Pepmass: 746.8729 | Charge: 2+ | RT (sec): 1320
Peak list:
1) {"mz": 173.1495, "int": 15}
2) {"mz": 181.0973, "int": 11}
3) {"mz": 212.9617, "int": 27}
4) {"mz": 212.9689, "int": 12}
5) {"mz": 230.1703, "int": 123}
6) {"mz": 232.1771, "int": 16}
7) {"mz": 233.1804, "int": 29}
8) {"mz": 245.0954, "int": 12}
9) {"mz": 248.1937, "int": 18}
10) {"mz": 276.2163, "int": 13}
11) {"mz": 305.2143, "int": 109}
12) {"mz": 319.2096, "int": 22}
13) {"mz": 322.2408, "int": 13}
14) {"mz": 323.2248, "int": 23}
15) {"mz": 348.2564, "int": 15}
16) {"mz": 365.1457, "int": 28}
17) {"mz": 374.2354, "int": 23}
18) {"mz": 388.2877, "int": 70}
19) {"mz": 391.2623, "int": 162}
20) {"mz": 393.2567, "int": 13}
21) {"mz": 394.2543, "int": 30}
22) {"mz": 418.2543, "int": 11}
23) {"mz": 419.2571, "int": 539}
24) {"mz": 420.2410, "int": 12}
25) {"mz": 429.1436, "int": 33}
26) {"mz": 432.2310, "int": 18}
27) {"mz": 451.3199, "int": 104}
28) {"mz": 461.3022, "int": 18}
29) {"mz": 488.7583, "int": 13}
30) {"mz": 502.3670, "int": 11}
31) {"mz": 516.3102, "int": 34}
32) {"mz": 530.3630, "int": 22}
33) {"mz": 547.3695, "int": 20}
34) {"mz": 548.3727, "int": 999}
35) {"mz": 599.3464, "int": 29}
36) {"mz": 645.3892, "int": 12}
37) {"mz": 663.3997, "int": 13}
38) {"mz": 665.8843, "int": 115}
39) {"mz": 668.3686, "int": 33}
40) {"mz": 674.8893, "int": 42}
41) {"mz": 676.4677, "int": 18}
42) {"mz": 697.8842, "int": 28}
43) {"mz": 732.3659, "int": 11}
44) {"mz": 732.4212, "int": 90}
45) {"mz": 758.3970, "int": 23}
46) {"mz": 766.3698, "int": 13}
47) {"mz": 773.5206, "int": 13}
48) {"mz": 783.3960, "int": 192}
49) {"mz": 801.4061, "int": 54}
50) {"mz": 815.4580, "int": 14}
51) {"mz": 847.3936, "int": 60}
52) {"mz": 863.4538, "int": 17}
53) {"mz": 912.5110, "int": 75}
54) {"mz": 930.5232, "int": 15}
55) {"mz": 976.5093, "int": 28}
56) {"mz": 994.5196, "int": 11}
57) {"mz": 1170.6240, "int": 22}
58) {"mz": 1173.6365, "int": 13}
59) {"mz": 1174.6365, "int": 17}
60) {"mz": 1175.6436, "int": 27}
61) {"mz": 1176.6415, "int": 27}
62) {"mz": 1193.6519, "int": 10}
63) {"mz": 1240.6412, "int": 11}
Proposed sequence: (tmtpro)-NPM(ox)S(ph)DPK(tmtpro), confident
Chemical formula: C48[13C]14H104N11[15N]4O22PS | Monoisotopic mass: 1491.7290 Da | Explained intensity: 62% | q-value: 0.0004 | From protein: Nuclear pore complex protein Nup98-Nup96 (Nup98, Q6PFD9) | Protein positions: 521-527 | Taxon: Mus musculus | Observed mass: 1491.731 Da
What each peak is: internal-PM(ox) (245.0954); whole tag (305.2143); a1 (391.2623); b1 (419.2571); y1 (451.3199); y6-H3PO4^2+ (488.7583); b2 (516.3102); y2-H2O (530.3630); y2 (548.3727); b3-CH4SO (599.3464); y3-H2O (645.3892); y3 (663.3997); prec-H3PO4^2+ (697.8842); b4-H3PO4 (732.3659); y4-H3PO4 (732.4212); b5-H3PO4 (847.3936); y6-H3PO4 (976.5093)

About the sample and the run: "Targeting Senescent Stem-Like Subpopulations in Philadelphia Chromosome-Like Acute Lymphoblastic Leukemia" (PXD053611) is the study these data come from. organism=Mus musculus. The sample: run type: fraction series; material: leukemia cells from xenograft; health: CRLF2-rearranged Ph-like B-cell acute lymphoblastic leukemia; treatment: ruxolitinib in vivo; extract: TiO2 phosphopeptide enrichment; mixed channels: ruxolitinib 0, 3, 7, 28, 56 days in two xenograft models; fraction: 16. The proteins underwent trypsin digestion. Fragmentation by HCD; spectra measured on Q Exactive HF.